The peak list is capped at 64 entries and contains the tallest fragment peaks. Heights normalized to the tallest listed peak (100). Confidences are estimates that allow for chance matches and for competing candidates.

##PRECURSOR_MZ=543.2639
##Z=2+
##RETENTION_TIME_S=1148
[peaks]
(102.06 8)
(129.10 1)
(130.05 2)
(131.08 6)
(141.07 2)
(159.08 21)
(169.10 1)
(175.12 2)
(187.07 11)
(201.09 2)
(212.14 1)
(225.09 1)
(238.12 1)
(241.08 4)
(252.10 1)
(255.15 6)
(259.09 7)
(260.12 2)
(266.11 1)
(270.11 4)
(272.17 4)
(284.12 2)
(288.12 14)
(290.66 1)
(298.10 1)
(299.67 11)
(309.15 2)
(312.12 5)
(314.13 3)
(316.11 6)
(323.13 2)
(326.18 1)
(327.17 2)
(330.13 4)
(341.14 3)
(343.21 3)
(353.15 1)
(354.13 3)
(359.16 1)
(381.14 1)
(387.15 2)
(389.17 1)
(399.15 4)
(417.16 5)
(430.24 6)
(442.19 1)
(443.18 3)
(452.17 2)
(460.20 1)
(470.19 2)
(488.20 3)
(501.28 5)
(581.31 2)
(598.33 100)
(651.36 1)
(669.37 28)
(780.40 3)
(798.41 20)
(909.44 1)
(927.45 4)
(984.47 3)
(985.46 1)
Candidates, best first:
- TGEQ[Deamidated]APASAPR (prob. 99%)
Error: -1.5 ppm
Backbone bonds with an ion: 10 of 10
Neutral mass: 1084.513 Da
Ion assignments:
175.12  y1
272.17  y2
343.21  y3
430.24  y4
501.28  y5
598.33  y6
299.67  y6^2
669.37  y7
798.41  y8
927.45  y9
984.47  y10
159.08  b2
288.12  b3
417.16  b4
488.20  b5
255.15  y2-NH3
326.18  y3-NH3
581.31  y6-NH3
290.66  y6-H2O^2
651.36  y7-H2O
780.40  y8-H2O
909.44  y9-H2O
141.07  b2-H2O
270.11  b3-H2O
399.15  b4-H2O
470.19  b5-H2O
131.08  a2
260.12  a3
389.17  a4
460.20  a5
169.10  int. AP
187.07  int. GE
201.09  int. Q[Deamidated]A
241.08  int. EQ[Deamidated]-H2O
259.09  int. EQ[Deamidated]
298.10  int. GEQ[Deamidated]-H2O
312.12  int. EQ[Deamidated]A-H2O
316.11  int. GEQ[Deamidated]
327.17  int. APAS
330.13  int. EQ[Deamidated]A
387.15  int. GEQ[Deamidated]A
102.06  immonium E

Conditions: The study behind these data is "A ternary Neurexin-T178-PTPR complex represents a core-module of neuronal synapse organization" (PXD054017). Species listed for the study: Mus musculus and Rattus norvegicus. enzyme=trypsin.